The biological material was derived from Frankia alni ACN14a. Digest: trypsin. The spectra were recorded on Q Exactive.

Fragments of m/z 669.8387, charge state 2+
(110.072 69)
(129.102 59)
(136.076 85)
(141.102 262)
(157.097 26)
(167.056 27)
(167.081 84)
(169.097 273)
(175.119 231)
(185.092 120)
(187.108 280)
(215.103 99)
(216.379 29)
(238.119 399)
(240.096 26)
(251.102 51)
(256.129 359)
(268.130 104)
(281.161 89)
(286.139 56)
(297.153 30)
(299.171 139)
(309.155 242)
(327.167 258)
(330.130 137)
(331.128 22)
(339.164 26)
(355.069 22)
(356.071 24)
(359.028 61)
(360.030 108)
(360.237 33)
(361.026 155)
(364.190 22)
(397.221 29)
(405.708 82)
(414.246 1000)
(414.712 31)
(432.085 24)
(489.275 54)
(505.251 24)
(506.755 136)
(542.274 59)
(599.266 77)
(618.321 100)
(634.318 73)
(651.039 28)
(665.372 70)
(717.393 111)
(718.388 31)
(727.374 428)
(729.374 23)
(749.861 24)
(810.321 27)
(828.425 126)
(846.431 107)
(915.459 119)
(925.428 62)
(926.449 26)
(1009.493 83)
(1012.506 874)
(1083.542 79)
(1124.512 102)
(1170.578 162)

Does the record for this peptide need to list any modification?
Nope.

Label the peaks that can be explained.
141.10 [a_2+]; 157.10 [int PS-CO]; 167.08 [int PS-H2O]; 169.10 [b_2+]; 175.12 [y_1+]; 185.09 [int PS]; 238.12 [b_3-H2O+]; 256.13 [b_3+]; 268.13 [int PST-H2O]; 286.14 [int PST]; 299.17 [a_4+]; 309.16 [b_4-H2O+]; 327.17 [b_4+]; 364.19 [y_7++]; 397.22 [y_4-NH3+]; 405.71 [y_8-H2O++]; 414.25 [y_4+]; 414.71 [y_8++]; 506.76 [y_10++]; 542.27 [y_11++]; 599.27 [int PSTPTD]; 634.32 [y_13++]; 727.37 [y_7+]; 828.43 [y_8+]; 915.46 [y_9+]; 925.43 [b_10+]; 1012.51 [y_10+]; 1083.54 [y_11+]; 1170.58 [y_12+]

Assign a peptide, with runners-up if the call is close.
APSAPSTPTDPAAR
Assignment confidence: 99%
Other possibilities: none found
Probably mixed in: DVDYEVEEGKR, charge 2, m/z 669.81; its peaks: 215.10 [b_2+]; 330.13 [b_3+]; 360.24 [y_3+]; 489.28 [y_4+]; 618.32 [y_5+]; 717.39 [y_6+]; 846.43 [y_7+]; 1009.49 [y_8+]